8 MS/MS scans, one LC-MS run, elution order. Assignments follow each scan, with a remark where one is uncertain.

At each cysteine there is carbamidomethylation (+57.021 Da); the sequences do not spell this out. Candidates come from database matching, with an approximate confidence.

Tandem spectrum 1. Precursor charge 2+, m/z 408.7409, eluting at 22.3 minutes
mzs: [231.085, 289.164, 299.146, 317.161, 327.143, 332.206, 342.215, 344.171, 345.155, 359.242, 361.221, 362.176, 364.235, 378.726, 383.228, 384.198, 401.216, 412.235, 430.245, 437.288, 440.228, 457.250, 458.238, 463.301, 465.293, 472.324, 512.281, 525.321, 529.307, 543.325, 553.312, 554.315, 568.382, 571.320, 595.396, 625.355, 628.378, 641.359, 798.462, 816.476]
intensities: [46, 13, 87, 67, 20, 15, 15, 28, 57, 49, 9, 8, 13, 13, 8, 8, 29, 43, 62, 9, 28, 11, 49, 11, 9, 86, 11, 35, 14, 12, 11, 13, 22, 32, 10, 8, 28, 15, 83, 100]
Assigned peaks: 359.242 y3, 472.324 y4, 345.155 b3, 458.238 b4, 571.320 b5, 342.215 y3-NH3, 327.143 b3-H2O, 440.228 b4-H2O, 553.312 b5-H2O, 317.161 a3, 430.245 a4, 543.325 a5, 816.476 precursor
Candidate peptides:
  WTGLLAR (medium)

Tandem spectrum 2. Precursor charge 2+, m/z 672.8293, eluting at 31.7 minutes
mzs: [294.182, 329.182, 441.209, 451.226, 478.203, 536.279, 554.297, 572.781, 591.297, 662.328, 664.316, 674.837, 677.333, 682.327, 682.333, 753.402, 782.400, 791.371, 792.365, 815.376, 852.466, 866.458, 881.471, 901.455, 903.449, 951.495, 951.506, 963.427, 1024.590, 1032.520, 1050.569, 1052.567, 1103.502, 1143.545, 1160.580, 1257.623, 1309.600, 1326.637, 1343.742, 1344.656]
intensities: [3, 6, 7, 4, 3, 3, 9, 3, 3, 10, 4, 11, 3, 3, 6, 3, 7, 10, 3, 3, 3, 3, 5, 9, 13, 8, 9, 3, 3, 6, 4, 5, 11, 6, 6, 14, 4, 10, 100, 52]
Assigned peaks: 478.203 y4, 591.297 y5, 662.328 y6, 791.371 y7, 1032.520 y9, 1160.580 y10, 1257.623 y11, 441.209 b4, 554.297 b5, 1143.545 y10-NH3, 536.279 b5-H2O, 664.316 precursor-NH3^2, 1344.656 precursor
Candidate peptides:
  SPQQIEALDMGR (high)

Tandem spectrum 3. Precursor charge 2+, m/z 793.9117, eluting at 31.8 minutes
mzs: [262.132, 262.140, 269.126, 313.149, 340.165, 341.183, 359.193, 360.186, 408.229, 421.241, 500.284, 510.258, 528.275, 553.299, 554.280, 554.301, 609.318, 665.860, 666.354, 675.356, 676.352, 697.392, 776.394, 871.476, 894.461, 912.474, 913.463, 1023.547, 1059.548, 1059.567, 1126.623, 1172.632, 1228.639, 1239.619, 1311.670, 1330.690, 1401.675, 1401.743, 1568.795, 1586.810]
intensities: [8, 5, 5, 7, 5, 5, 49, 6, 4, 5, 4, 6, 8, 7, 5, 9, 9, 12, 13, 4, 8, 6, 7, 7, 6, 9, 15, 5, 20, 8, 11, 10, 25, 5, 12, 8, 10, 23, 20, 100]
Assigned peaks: 262.140 y2, 359.193 y3, 1059.548 y10, 1172.632 y11, 1330.690 y13, 665.860 y13^2, 1401.743 y14, 528.275 b6, 913.463 b10, 1228.639 b13, 341.183 y3-H2O, 340.165 b4-H2O, 510.258 b6-H2O, 500.284 a6, 1586.810 precursor
Candidate peptides:
  GQATGLVSQAMIAPDK (low)

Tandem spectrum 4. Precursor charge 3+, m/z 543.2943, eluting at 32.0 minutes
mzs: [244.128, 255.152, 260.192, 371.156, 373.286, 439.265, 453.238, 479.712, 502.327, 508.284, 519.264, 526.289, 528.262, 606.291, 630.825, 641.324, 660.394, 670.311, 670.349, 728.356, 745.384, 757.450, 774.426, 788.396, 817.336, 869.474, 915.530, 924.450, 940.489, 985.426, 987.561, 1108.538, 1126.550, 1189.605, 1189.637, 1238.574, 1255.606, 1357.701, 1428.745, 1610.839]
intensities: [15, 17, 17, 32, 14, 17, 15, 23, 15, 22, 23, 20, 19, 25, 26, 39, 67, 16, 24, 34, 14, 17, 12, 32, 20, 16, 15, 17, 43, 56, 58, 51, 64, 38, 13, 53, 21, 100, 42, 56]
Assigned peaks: 260.192 y2, 373.286 y3, 502.327 y4, 660.394 y6, 757.450 y7, 987.561 y9, 1189.605 y11, 630.825 y12^2, 1357.701 y13, 453.238 y13^3, 1428.745 y14, 439.265 b5, 526.289 b6, 641.324 b7, 788.396 b8, 528.262 b11^2, 1126.550 b12, 1255.606 b13, 670.349 y13-H2O^2, 508.284 b6-H2O, 519.264 b11-H2O^2, 1108.538 b12-H2O, 1238.574 b13-NH3, 371.156 internal PASD
Candidate peptides:
  KAAPASDFT(-h2o)PSAEIIK (fairly high)

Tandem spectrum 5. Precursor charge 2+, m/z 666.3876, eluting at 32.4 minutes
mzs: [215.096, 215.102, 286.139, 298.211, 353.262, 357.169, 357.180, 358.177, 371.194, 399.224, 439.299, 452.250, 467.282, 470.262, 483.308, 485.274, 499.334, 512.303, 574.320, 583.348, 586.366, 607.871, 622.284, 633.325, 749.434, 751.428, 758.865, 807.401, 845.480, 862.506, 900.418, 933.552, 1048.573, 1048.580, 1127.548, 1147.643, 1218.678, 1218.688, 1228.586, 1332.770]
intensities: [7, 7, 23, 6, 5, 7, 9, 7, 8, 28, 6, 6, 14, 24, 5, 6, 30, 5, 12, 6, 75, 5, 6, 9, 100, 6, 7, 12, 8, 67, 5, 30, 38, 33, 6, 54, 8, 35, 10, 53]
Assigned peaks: 499.334 y4, 586.366 y5, 749.434 y6, 862.506 y7, 933.552 y8, 467.282 y8^2, 1048.580 y9, 1147.643 y10, 574.320 y10^2, 1218.688 y11, 399.224 b4, 470.262 b5, 583.348 b6, 845.480 y7-NH3, 452.250 b5-H2O, 215.102 internal VD, 286.139 internal AVD, 357.180 internal AVDA
Candidate peptides:
  IAVDALYSPVKR (high)

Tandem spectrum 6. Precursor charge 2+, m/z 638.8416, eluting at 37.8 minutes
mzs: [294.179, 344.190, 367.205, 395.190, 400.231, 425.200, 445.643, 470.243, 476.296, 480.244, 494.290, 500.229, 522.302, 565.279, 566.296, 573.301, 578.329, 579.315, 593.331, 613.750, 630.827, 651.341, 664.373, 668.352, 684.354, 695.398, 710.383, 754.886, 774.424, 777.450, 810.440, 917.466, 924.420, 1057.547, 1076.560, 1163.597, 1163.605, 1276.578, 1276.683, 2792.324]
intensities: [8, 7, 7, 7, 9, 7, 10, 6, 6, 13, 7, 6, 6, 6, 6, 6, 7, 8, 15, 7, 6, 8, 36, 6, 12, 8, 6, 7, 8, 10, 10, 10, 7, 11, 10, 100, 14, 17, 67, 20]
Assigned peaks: 294.179 y2, 480.244 y4, 593.331 y5, 664.373 y6, 777.450 y7, 1076.560 y10, 1163.597 y11, 500.229 b5, 684.354 b7, 573.301 y11-H2O^2, 395.190 b4-H2O, 1276.683 precursor
Candidate peptides:
  ISET(-h2o)SLALADFK (low)
  IS(-h2o)ETSLALADFK (very low)
  ISE(-h2o)TSLALADFK (very low)

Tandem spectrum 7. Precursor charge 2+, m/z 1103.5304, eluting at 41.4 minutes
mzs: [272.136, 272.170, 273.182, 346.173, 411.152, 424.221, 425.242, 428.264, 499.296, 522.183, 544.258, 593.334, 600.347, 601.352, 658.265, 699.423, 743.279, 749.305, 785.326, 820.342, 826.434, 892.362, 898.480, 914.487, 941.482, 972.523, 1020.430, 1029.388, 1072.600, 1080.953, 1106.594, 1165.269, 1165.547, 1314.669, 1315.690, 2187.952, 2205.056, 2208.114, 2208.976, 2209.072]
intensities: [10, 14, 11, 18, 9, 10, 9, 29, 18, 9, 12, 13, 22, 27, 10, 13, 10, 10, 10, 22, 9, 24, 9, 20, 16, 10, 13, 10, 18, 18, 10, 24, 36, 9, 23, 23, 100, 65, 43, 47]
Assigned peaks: 272.170 y2, 428.264 y4, 499.296 y5, 600.347 y6, 699.423 y7, 972.523 y9, 1314.669 y13, 522.183 b5, 892.362 b9, 1020.430 b11
Candidate peptides:
  GAN(deam)DYADIAGADVCIVTAGVPR (medium)

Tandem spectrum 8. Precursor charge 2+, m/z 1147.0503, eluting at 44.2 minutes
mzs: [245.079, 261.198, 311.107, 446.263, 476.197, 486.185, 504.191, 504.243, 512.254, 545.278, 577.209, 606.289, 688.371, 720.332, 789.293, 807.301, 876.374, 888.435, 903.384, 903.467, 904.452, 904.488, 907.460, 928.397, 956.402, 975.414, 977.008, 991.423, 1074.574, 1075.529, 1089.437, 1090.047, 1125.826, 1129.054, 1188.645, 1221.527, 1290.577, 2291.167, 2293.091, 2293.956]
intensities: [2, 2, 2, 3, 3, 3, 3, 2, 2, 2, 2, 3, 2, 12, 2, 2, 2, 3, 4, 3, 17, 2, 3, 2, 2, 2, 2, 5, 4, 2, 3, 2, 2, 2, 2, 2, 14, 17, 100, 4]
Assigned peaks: 446.263 y4, 606.289 y5, 720.332 y6, 904.452 y8, 1074.574 y10, 504.191 b5, 807.301 b8, 991.423 b10, 1290.577 b13, 486.185 b5-H2O, 789.293 b8-H2O, 476.197 a5, 2293.091 precursor
Candidate peptides:
  SGETEDSTIADLAVALNCGQ(deam)IK (low)

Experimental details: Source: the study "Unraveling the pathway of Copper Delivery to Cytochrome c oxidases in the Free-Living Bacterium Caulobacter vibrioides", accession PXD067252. Sample species: Caulobacter vibrioides NA1000. The digestion used trypsin. Instrument used: timsTOF Pro.